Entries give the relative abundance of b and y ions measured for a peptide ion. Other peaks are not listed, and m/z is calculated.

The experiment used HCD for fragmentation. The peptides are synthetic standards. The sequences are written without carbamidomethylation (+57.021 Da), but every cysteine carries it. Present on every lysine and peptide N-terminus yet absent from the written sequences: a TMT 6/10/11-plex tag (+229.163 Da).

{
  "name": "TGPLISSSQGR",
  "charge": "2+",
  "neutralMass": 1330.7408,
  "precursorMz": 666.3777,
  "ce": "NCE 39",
  "peakList": [[175.119,509,"y(1)"],[232.140,110,"y(2)"],[331.218,799,"b(1)"],[360.199,100,"y(3)"],[388.239,579,"b(2)"],[447.231,140,"y(4)"],[485.292,40,"b(3)"],[534.263,170,"y(5)"],[598.376,999,"b(4)"],[621.295,490,"y(6)"],[711.460,679,"b(5)"],[734.379,270,"y(7)"],[798.492,280,"b(6)"],[847.463,100,"y(8)"],[885.524,150,"b(7)"],[944.516,500,"y(9)"],[972.556,160,"b(8)"],[1001.537,819,"y(10)"],[1100.615,90,"b(9)"],[1157.636,250,"b(10)"]]
}

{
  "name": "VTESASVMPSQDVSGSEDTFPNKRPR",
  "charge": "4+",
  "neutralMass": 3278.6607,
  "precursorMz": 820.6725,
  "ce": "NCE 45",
  "peakList": [[175.119,180,"y(1)"],[272.172,220,"y(2)"],[329.239,400,"b(1)"],[415.586,10,"y(8)+++"],[428.273,20,"y(3)"],[430.286,210,"b(2)"],[498.817,70,"y(6)++"],[559.329,529,"b(3)"],[572.351,50,"y(7)++"],[622.875,220,"y(8)++"],[646.361,679,"b(4)"],[680.388,40,"y(9)++"],[717.398,709,"b(5)"],[788.426,60,"y(11)++"],[804.430,999,"b(6)"],[816.936,30,"y(12)++"],[860.452,70,"y(13)++"],[903.498,150,"b(7)"],[909.987,60,"y(14)++"],[967.500,20,"y(15)++"],[996.626,50,"y(6)"],[1034.539,50,"b(8)"],[1075.045,30,"y(17)++"],[1123.572,20,"y(18)++"],[1244.743,30,"y(8)"]]
}

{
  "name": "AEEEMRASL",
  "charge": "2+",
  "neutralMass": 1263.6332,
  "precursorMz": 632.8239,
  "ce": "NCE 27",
  "peakList": [[132.102,49,"y(1)"],[219.134,195,"y(2)"],[290.171,49,"y(3)"],[301.207,171,"b(1)"],[430.250,219,"b(2)"],[488.242,487,"b(6)++"],[523.761,97,"b(7)++"],[559.292,268,"b(3)"],[567.277,244,"b(8)++"],[577.313,999,"y(5)"],[688.335,853,"b(4)"],[706.355,97,"y(6)"],[819.376,73,"b(5)"],[835.398,97,"y(7)"],[964.440,97,"y(8)"]]
}

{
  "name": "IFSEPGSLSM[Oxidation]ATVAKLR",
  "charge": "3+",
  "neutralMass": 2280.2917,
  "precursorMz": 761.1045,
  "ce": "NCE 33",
  "peakList": [[175.119,312,"y(1)"],[288.203,62,"y(2)"],[343.254,687,"b(1)"],[408.287,62,"y(5)++"],[458.811,62,"y(6)++"],[490.323,250,"b(2)"],[494.329,125,"y(7)++"],[577.355,187,"b(3)"],[611.363,125,"y(9)++"],[645.461,62,"y(3)"],[667.905,62,"y(10)++"],[706.397,999,"b(4)"],[711.421,125,"y(11)++"],[716.498,125,"y(4)"],[788.458,687,"y(13)++"],[815.566,125,"y(5)"],[852.979,62,"y(14)++"],[860.472,125,"b(6)"],[896.495,125,"y(15)++"],[916.614,187,"y(6)"],[947.504,250,"b(7)"],[970.030,375,"y(16)++"],[987.651,187,"y(7)"],[1054.097,125,"b(16)++"],[1060.588,125,"b(8)"],[1221.719,62,"y(9)"]]
}